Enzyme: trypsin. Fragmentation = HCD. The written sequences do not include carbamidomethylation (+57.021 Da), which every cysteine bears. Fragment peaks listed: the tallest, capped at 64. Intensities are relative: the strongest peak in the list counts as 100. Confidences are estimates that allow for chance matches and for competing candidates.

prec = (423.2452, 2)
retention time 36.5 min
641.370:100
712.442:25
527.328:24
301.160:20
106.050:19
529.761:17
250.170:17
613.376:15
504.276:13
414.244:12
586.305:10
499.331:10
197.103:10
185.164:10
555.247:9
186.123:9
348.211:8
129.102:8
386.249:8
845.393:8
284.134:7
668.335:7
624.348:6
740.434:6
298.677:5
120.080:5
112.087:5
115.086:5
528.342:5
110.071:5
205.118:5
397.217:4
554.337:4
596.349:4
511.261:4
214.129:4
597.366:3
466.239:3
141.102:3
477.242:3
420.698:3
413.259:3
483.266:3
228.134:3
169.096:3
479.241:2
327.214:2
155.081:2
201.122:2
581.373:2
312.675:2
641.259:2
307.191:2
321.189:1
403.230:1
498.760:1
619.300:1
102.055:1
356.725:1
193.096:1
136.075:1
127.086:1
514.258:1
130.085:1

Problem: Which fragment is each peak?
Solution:
y1 +S	106.05
y2 +V	205.12
b3 +SGR	301.16
b4 +I	414.24
b5 +I	527.33
b6 +N	641.37
b6^2+	321.19
b7 +V	740.43
b3-NH3	284.13
b4-NH3	397.22
b6-NH3	624.35
b6-NH3^2+	312.68
a4	386.25
a5	499.33
a6	613.38
a7	712.44
internal GR	214.13
internal IN	228.13
internal GRI	327.21
imm R-NH3	112.09

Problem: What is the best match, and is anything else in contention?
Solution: SGRIINVS
Probability: 98%

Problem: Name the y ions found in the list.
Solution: y1 and y2.

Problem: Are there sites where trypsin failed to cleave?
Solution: 1, after R3.